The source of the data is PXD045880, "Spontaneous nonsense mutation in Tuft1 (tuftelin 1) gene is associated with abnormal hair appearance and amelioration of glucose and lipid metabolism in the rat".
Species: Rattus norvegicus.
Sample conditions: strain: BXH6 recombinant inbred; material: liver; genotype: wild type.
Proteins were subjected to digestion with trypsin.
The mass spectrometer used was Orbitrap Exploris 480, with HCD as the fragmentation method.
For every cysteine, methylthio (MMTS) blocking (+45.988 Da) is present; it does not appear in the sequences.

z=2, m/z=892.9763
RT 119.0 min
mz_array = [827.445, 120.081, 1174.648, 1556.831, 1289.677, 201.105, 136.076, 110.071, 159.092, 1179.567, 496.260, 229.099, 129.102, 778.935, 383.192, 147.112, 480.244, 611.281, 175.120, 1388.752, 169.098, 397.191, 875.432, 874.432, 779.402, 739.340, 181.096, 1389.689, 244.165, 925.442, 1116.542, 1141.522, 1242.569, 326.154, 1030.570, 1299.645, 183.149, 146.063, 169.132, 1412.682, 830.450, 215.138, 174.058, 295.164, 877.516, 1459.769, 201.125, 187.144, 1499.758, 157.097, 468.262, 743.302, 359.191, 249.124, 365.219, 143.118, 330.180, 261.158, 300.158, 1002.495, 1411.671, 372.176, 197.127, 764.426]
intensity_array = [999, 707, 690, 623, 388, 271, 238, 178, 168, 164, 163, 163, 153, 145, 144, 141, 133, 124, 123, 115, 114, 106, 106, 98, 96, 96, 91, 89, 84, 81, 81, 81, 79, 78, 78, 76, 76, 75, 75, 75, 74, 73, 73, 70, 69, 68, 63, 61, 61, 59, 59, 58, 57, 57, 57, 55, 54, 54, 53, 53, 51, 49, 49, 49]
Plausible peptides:
#1 MPPAVDPAELFVLTER [0.90]
Mods: none; Chemical formula: C81H129N19O24S; Calculated mass: 1783.9179 Da; Bonds covered: 9 of 15; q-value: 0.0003; Measured neutral mass: 1783.938 Da; Order not fixed by the main ion series: P7-E9, F11-E15
Fragment ions:
mz,ion
120.08,F immonium
169.10,internal-PA
175.12,y1
187.14,internal-LT-CO
197.13,internal-LT-H2O
201.11,a2
215.14,internal-LT
229.10,b2
261.16,internal-LF
326.15,b3
365.22,internal-PPAV
383.19,internal-PAVD
397.19,b4
468.26,a5
480.24,internal-PPAVD
496.26,b5
611.28,b6
764.43,y6
827.45,y15^2+
877.52,y7
1174.65,y10
1289.68,y11
1388.75,y12
1459.77,y13
1556.83,y14